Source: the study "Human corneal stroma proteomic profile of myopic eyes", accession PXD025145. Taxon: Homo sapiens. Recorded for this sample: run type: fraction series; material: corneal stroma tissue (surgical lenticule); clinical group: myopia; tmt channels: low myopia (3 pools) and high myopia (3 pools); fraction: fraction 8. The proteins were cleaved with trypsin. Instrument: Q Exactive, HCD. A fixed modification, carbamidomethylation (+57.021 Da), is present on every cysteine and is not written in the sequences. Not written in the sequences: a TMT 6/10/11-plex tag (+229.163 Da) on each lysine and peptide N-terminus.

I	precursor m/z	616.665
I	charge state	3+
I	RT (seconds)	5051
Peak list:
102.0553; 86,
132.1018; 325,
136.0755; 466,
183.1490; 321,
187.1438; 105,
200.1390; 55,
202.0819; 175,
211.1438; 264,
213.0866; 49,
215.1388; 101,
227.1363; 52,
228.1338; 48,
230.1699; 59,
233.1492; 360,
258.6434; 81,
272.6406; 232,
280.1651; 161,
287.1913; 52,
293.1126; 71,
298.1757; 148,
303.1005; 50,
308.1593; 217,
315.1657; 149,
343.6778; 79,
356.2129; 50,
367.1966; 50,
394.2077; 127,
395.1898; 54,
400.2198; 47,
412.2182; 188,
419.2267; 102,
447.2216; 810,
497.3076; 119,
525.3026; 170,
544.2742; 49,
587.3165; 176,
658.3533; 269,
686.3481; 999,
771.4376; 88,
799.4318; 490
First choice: GCPAALPLSNLYETL (prob. 99%)
Modifications: only the fixed ones
Elemental formula: C80[13C]4H135N18[15N]O25S
Theoretical neutral mass: 1846.9702 Da
Matched intensity: 80%
Bond coverage: 7 of 14
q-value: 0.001
Source protein: Transforming growth factor-beta-induced protein ig-h3 (TGFBI, Q15582)
Protein positions: 96-110
Protein's organism: Homo sapiens
Observed mass: 1846.973 Da
Cleavage: one end was not made by the enzyme
Residues whose order the peaks leave open: P7-E13
Interpreted peaks: imm(E) 102.0553; y1 132.1018; imm(Y) 136.0755; internal LP-CO 183.1490; internal NL-CO 200.1390; internal SN 202.0819; internal LP 211.1438; y2-H2O 215.1388; internal NL 228.1338; tag ion 230.1699; y2 233.1492; internal PLS-H2O 280.1651; b1 287.1913; internal YE 293.1126; internal PLS 298.1757; internal LSN 315.1657; internal PLSN 412.2182; a2 419.2267; b2 447.2216; internal PLSNL 525.3026; b3 544.2742; a5 658.3533; b5 686.3481; a6 771.4376; b6 799.4318